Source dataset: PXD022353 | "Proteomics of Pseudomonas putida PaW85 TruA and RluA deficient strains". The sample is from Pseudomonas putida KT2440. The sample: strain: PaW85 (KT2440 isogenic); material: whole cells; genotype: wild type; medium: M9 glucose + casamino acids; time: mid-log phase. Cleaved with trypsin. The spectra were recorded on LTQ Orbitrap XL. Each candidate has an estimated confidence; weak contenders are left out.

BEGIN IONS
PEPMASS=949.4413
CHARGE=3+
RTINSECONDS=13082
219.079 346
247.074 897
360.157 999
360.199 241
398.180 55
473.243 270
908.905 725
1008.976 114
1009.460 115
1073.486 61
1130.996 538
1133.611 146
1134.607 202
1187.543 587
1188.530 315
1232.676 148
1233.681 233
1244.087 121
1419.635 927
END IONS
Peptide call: DMLLLDESLPYHPNAMSLEAMDGQR, probability 90%
Modifications: none
Elemental formula: C121H192N32O41S3
Matched intensity: 82%
Bond coverage: 9 of 24
Order not fixed by the main ion series: D1-M2, S8-L9, P10-H12, P13-D22, G23-R25
Interpreted peaks:
mz,ion
360.20,y3 +GQR
1419.64,y13
908.91,y16²⁺ +PYH
1008.98,y18²⁺ +SL
1073.49,y19²⁺ +E
1131.00,y20²⁺ +D
1187.54,y21²⁺ +L
247.07,b2 +DM
360.16,b3 +L
473.24,b4 +L
219.08,a2
398.18,int. PYH